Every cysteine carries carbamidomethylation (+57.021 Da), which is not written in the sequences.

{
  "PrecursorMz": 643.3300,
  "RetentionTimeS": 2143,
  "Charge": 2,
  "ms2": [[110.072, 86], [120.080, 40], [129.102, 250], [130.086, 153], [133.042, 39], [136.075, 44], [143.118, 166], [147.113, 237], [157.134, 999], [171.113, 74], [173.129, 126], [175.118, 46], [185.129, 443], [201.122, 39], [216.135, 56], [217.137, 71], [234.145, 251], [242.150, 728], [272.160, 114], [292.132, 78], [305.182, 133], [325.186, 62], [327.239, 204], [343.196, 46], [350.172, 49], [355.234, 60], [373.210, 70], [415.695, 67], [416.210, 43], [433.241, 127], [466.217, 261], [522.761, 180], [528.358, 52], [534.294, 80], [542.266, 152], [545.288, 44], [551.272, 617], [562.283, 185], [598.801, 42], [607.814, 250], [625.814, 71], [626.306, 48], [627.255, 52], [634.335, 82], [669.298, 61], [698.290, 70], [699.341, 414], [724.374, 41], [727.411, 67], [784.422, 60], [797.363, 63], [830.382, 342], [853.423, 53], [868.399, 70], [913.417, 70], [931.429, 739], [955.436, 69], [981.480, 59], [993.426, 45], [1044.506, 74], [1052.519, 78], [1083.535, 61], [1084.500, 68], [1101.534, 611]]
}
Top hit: ALGLTMHEQASK (confident)
Chemical formula: C54H92N16O18S
Precursor error: -3.2 ppm
Cleavages seen: 11 of 11
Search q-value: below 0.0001
Neutral mass: 1284.645 Da
Peak annotations: {"y1": 147.113, "y2": 234.145, "y3": 305.182, "y4": 433.241, "y5": 562.283, "y6": 699.341, "y6^2": 350.172, "y7": 830.382, "y7^2": 415.695, "y8": 931.429, "y8^2": 466.217, "y9": 1044.506, "y9^2": 522.761, "y10": 1101.534, "y10^2": 551.272, "y11^2": 607.814, "b2": 185.129, "b3": 242.150, "b4": 355.234, "b7": 724.374, "b8": 853.423, "b9": 981.480, "b10": 1052.519, "y1-18": 129.102, "y1-17": 130.086, "y2-18": 216.135, "y4-17": 416.210, "y8-18": 913.417, "y10-18": 1083.535, "y10-17": 1084.500, "y10-18^2": 542.266, "a2": 157.134, "a4": 327.239, "int. LG-28": 143.118, "int. LG": 171.113, "int. GLT": 272.160, "imm. H": 110.072}

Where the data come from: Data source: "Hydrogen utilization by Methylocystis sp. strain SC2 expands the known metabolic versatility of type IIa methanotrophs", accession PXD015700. Species: Methylocystis hydrogenophila. The sample: strain: SC2; material: cells. The proteins were cleaved with trypsin. The data come from Q Exactive.